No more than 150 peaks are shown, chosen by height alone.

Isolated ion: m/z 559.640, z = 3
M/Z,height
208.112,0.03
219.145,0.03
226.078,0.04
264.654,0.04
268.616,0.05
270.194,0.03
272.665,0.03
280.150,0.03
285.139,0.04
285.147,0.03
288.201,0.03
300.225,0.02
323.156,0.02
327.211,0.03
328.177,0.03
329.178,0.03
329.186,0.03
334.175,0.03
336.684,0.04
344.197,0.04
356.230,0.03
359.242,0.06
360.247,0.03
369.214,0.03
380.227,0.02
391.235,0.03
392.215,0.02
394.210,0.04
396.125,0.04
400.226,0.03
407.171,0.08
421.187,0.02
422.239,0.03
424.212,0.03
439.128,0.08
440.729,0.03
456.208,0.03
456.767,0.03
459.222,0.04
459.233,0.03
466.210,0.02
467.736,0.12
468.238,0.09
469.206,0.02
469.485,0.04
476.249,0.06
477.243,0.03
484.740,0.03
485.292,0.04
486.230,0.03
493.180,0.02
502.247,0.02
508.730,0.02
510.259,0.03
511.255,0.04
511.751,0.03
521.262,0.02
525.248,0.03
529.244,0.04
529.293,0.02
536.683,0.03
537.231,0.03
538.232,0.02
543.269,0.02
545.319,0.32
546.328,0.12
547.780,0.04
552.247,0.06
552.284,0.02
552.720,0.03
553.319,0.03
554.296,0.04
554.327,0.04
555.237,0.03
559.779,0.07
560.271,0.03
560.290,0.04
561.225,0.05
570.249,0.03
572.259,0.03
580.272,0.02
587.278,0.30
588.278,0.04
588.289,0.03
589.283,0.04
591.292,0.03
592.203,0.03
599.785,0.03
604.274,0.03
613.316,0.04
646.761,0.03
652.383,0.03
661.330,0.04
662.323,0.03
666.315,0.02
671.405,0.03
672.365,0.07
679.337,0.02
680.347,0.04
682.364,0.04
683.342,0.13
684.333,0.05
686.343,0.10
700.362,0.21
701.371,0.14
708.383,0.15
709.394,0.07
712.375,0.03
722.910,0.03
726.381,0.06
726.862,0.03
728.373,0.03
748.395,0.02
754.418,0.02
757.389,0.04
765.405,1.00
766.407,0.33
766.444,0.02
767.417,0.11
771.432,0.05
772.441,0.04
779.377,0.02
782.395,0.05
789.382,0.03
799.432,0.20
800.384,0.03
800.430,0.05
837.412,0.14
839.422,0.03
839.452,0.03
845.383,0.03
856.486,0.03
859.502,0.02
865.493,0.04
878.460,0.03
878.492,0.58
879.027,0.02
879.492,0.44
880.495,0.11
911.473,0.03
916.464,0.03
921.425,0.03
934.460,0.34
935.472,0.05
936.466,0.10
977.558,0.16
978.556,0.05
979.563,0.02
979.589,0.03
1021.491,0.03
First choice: TDKNQLVLGYWAIR - strong, 95%; else TDKNQLVLGYWALR - very weak, 5%
Modified residues: none; Molecular formula: C77H121N21O21; Theoretical neutral mass: 1675.9046 Da; Intensity explained: 54%; Backbone bonds with an ion: 9 of 13; Measured neutral mass: 1675.898 Da; Cleavage: one end was not made by the enzyme
Annotated peaks for the first candidate:
- 264.654: y4-NH3++
- 270.194: y2-H2O
- 285.139: b5-H2O++
- 288.201: y2
- 334.175: int. LGY
- 359.242: y3
- 400.226: b7++
- 407.171: int. GYW
- 421.187: int. YWA
- 456.767: b8++
- 459.222: b4
- 486.230: int. DKNQ
- 545.319: y4
- 546.328: y4 isotope
- 570.249: b5-NH3
- 587.278: b5
- 588.278: b5 isotope
- 672.365: a6
- 683.342: b6-NH3
- 700.362: b6
- 701.371: b6 isotope
- 708.383: y5
- 765.405: y6
- 766.407: y6 isotope
- 767.417: y6 2nd isotope
- 771.432: a7
- 772.441: a7 isotope
- 782.395: b7-NH3
- 799.432: b7
- 800.430: b7 isotope
- 878.492: y7
- 879.492: y7 isotope
- 880.495: y7 2nd isotope
- 977.558: y8
- 978.556: y8 isotope
- 979.563: y8 2nd isotope

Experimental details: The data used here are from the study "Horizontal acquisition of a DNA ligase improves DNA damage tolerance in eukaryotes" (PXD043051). The sample originates from Adineta vaga. Conditions of this sample: material: whole animal soluble protein extract. enzyme=trypsin. Instrument used: timsTOF Pro.